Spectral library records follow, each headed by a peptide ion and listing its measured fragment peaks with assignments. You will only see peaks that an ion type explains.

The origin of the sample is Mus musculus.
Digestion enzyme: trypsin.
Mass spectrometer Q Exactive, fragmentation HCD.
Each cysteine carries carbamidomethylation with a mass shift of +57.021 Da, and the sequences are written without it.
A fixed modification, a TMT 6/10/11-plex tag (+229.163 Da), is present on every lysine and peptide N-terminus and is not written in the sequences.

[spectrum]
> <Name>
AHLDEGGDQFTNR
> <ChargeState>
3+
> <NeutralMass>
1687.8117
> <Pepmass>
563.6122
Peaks
101.072   104 <immonium Q>; 102.056   103 <immonium E>; 110.072   808 <immonium H>; 112.088   54 <immonium R-NH3>
120.081   63 <immonium F>; 158.093   68 <y1-NH3>; 175.119   322 <y1>; 219.637   189 <b2++>
230.171   517 <intact tag>; 244.093   44 <int EGG>; 272.136   53 <y2-NH3>; 273.213   134 <a1>
289.162   65 <y2>; 301.208   469 <b1>; 333.693   509 <b4++>; 390.210   156 <y3>
398.214   48 <b5++>; 410.272   250 <a2>; 438.267   999 <b2>; 512.749   42 <b8++>
523.355   36 <a3>; 537.279   150 <y4>; 551.351   62 <b3>; 647.327   40 <y5-H2O>
648.310   129 <y5-NH3>; 665.337   174 <y5>; 837.383   39 <y7>; 894.409   92 <y8>
Posterior probability: 0.99

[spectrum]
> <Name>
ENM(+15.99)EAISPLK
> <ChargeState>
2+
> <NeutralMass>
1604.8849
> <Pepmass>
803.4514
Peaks
102.055   15 <immonium E>; 230.171   999 <intact tag>; 331.218   180 <a1>; 359.213   322 <b1>
359.248   21 <y1-NH3>; 376.276   678 <y1>; 429.287   15 <y6++>; 445.261   201 <a2>
456.230   16 <b2-NH3>; 473.257   205 <b2>; 489.360   95 <y2>; 556.293   143 <b3-CH4SO>
586.413   644 <y3>; 655.433   30 <y4-H2O>; 673.445   518 <y4>; 685.336   334 <b4-CH4SO>
749.334   48 <b4>; 756.373   340 <b5-CH4SO>; 771.452   910 <p-CH4SO++>; 786.530   91 <y5>
820.372   68 <b5>; 857.565   123 <y6>; 869.457   266 <b6-CH4SO>; 905.457   14 <a6>
933.454   38 <b6>; 956.491   216 <b7-CH4SO>; 968.602   17 <y7-H2O>; 986.607   47 <y7>
1020.489   15 <b7>; 1069.644   32 <y8-CH4SO>
Posterior probability: 0.99

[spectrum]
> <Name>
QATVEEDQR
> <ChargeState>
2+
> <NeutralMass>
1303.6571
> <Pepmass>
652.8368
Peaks
102.056   41 <immonium E>; 112.087   40 <immonium R-NH3>; 157.109   53 <y1-H2O>; 158.092   54 <y1-NH3>
175.119   173 <y1>; 229.118   20 <int VE>; 230.170   205 <intact tag>; 244.093   19 <int DQ>
285.167   79 <y2-H2O>; 286.151   181 <y2-NH3>; 303.178   999 <y2>; 330.234   103 <a1>
358.229   222 <b1>; 401.271   29 <a2>; 418.206   23 <y3>; 429.267   119 <b2>
502.319   20 <a3>; 512.302   44 <b3-H2O>; 530.314   153 <b3>; 547.249   31 <y4>
601.386   31 <a4>; 611.371   38 <b4-H2O>; 629.383   100 <b4>; 676.291   16 <y5>
758.425   80 <b5>; 876.405   20 <y7>; 887.468   63 <b6>; 947.443   40 <y8>
985.472   15 <b7-NH3>; 1002.495   160 <b7>
Posterior probability: 0.99

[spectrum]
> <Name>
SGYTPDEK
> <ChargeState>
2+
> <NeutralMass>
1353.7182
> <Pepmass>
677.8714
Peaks
102.055   45 <immonium E>; 136.076   25 <immonium Y>; 230.171   999 <intact tag>; 289.208   116 <a1>
317.203   151 <b1>; 374.223   151 <b2>; 376.276   276 <y1>; 487.309   68 <y2-H2O>
505.319   507 <y2>; 509.293   235 <a3>; 537.288   272 <b3>; 610.343   107 <a4>
638.335   210 <b4>; 717.398   318 <y4>; 818.441   50 <y5>; 850.414   192 <b6>
979.458   44 <b7>; 1038.536   24 <y7>
Posterior probability: 0.90

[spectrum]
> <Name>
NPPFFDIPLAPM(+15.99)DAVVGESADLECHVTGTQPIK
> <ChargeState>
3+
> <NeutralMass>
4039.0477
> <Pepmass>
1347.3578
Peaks
110.072   169 <immonium H>; 120.081   150 <immonium F>; 183.149   157 <int IP-CO>; 187.072   21 <int DA>
201.123   49 <int VT>; 209.140   29 <int HV-CO>; 211.144   181 <int IP>; 217.134   58 <int PF-CO>
230.171   724 <intact tag>; 237.135   57 <int HV>; 245.096   145 <int PM(+15.99)>; 245.129   82 <int PF>
263.103   62 <int FD>; 274.104   49 <int GES>; 282.181   119 <int PLA>; 298.097   90 <int CH>
316.219   225 <a1>; 342.182   64 <int PPF>; 344.213   772 <b1>; 360.123   369 <int PM(+15.99)D>
376.276   838 <y1>; 397.166   85 <int CHV>; 403.166   21 <int LEC>; 427.140   23 <int ECH>
431.160   278 <int APM(+15.99)D>; 441.267   169 <b2>; 489.252   96 <int PPFF>; 489.362   61 <y2>
507.224   89 <int PFFD>; 530.230   104 <int PM(+15.99)DAV>; 586.413   999 <y3>; 604.277   460 <int PPFFD>
657.392   48 <a4>; 685.386   190 <b4>; 696.460   58 <y4-H2O>; 697.446   123 <y4-NH3>
714.473   49 <y4>; 717.361   124 <int PPFFDI>; 804.457   25 <a5>; 806.436   24 <y12++>
815.516   41 <y5>; 832.457   57 <b5>; 854.524   25 <y6-H2O>; 872.541   243 <y6>
930.458   22 <b6-NH3>; 947.483   795 <b6>; 955.580   27 <y7-H2O>; 973.589   362 <y7>
1060.568   344 <b7>; 1072.658   126 <y8>; 1209.715   48 <y9>; 1270.693   28 <b9>
1341.744   201 <b10>; 1369.744   45 <y10>
Posterior probability: 0.99